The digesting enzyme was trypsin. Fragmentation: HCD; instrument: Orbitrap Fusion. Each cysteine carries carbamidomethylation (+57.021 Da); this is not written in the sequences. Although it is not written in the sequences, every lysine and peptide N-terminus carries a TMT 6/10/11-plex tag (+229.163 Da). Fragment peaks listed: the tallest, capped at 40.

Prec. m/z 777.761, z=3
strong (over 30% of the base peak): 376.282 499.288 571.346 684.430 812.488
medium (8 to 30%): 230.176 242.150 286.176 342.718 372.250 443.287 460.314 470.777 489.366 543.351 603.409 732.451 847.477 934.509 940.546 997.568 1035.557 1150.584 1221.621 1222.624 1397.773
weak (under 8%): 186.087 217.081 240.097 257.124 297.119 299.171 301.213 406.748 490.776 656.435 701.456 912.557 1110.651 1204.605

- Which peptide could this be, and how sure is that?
  - AAAQLQQGLADTSDENLK	very high

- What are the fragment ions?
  {"y1": 376.282, "y2": 489.366, "y3": 603.409, "y4": 732.451, "y5": 847.477, "y6": 934.509, "y7": 1035.557, "y8": 1150.584, "y9": 1221.621, "b1": 301.213, "b2": 372.250, "b3": 443.287, "b4": 571.346, "b5": 684.430, "b6": 812.488, "b7": 940.546, "b8": 997.568, "b9": 1110.651, "b12": 1397.773, "y9-NH3": 1204.605, "a4": 543.351, "a5": 656.435, "a7": 912.557, "internal QG": 186.087, "internal DT": 217.081, "internal QL": 242.150, "internal QQ": 257.124, "internal QGL": 299.171, "y9 isotope": 1222.624}

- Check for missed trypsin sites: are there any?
  No missed cleavages.

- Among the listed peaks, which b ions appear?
  b1, b2, b3, b4, b5, b6, b7, b8, b9 and b12.

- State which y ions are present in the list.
  y1, y2, y3, y4, y5, y6, y7, y8 and y9.

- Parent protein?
  Ancillary SecYEG translocon subunit (yfgM, P76576), residues 107 to 124.